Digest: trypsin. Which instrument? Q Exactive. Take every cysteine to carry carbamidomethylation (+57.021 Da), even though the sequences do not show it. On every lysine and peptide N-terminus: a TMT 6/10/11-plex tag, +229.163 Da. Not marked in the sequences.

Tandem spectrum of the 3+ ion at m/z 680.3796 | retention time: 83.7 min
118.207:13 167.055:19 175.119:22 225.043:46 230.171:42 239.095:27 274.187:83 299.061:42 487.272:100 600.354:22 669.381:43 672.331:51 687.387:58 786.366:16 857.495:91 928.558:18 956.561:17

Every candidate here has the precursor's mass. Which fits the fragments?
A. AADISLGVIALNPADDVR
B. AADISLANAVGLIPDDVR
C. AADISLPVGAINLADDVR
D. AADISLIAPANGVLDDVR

A fits best. A count of matched b and y ions gives 8 for A, 5 for B, 5 for C and 5 for D.

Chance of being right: 99%
Peaks accounted for: y1 (175.119), y2 (274.187), y6 (672.331), b3 (487.272), b4 (600.354), b5 (687.387), b7 (857.495), b8 (956.561), b5-H2O (669.381), whole tag (230.171)